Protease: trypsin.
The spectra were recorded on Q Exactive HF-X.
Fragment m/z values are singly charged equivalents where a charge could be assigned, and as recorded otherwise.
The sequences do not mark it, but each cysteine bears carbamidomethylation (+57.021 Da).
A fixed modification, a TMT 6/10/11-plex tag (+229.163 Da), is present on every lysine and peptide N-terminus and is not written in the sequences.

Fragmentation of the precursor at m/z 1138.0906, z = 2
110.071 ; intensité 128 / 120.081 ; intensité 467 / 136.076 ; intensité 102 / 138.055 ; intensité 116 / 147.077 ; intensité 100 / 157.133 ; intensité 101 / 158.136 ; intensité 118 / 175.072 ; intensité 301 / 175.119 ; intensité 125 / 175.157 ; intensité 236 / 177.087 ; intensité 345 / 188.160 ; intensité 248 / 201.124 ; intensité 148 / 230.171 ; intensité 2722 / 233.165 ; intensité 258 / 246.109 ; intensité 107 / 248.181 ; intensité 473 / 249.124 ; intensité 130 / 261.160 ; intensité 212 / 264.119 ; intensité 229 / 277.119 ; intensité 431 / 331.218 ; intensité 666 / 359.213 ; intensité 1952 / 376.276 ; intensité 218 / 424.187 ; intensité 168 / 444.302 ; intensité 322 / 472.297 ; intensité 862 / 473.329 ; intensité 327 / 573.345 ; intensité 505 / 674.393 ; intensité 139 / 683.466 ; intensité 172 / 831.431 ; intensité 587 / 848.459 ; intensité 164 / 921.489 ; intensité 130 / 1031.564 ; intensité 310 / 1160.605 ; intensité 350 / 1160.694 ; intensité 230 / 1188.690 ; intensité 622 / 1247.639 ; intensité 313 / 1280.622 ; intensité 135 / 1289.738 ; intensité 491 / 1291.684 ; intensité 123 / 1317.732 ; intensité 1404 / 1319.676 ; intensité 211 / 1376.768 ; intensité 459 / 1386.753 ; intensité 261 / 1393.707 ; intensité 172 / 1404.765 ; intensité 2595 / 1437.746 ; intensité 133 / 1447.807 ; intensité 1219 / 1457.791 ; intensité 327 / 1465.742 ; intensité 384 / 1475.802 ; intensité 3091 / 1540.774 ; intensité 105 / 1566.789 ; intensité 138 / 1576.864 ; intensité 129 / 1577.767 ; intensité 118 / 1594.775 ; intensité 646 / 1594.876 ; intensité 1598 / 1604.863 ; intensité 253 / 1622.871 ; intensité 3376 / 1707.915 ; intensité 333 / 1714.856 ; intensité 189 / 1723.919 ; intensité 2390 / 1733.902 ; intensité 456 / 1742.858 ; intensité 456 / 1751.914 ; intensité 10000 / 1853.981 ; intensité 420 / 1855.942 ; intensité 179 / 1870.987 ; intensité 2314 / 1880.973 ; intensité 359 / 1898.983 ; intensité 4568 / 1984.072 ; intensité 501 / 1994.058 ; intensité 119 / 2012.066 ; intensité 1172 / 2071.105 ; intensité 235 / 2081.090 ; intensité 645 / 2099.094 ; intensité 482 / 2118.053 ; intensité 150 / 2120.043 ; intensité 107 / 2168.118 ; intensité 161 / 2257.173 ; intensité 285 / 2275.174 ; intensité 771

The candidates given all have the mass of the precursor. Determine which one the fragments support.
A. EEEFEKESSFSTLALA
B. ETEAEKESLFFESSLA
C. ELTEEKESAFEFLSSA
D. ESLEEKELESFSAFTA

C
The number of matched b and y ions is 1 for A, 4 for B, 15 for C and 1 for D.

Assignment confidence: 99%
Labelled peaks: 177.087: y2 +SA, 264.119: y3 +S, 359.213: b1 +E, 472.297: b2 +L, 573.345: b3 +T, 831.431: b5 +EE, 1188.690: b6 +K, 1317.732: b7 +E, 1404.765: b8 +S, 1475.802: b9 +A, 1622.871: b10 +F, 1751.914: b11 +E, 1898.983: b12 +F, 2012.066: b13 +L, 2099.094: b14 +S, 246.109: y3-H2O, 1386.753: b8-H2O, 1457.791: b9-H2O, 1604.863: b10-H2O, 1733.902: b11-H2O, 1880.973: b12-H2O, 1994.058: b13-H2O, 2081.090: b14-H2O, 2168.118: b15-H2O, 331.218: a1, 444.302: a2, 1160.694: a6, 1289.738: a7, 1376.768: a8, 1447.807: a9, 1594.876: a10, 1723.919: a11, 1870.987: a12, 1984.072: a13, 2071.105: a14, 2275.174: precursor, 147.077: internal SS-CO, 175.072: internal SS, 201.124: internal LS, 233.165: internal FL-CO, 249.124: internal FE-CO, 261.160: internal FL, 277.119: internal FE, 424.187: internal FEF, 120.081: immonium F, 230.171: cleaved tag